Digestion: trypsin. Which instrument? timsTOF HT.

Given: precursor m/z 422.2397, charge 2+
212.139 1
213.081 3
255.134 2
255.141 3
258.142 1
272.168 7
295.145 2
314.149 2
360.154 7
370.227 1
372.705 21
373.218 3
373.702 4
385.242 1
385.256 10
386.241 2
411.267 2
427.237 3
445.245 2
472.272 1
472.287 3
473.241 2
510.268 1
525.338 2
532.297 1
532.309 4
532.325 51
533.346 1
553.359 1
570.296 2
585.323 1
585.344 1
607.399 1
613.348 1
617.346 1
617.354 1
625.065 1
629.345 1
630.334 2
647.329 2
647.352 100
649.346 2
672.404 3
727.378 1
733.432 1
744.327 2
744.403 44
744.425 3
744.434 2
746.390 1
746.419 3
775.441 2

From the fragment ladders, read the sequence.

The uncharged mass of the precursor at m/z 422.2397 (2+) is 842.465 Da.

The y ions, taken from the C-terminus, build up from water plus a proton (19.018):
y2 272.168: +253.150 = a gap that could be P + R
y3 385.256: +113.088 = L/I
y4 532.325: +147.069 = F
y5 647.352: +115.027 = D
y6 744.403: +97.051 = P
Going from the last y ion to the whole peptide (MH+): 99.07 = V

Sequence with mass gaps: VPDFL<253.150>. L = Leu or Ile.

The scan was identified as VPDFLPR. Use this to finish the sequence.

Gap 253.150 -> PR (253.154)
The whole peptide comes to 842.465 Da, against 842.465 measured.

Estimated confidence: confident, 99%
Peak assignments: 272.168 -> y2, 385.256 -> y3, 532.325 -> y4, 647.352 -> y5, 744.403 -> y6, 372.705 -> y6(2+), 255.141 -> y2-NH3, 629.345 -> y5-H2O, 727.378 -> y6-NH3, 360.154 -> int PDF, 473.241 -> int PDFL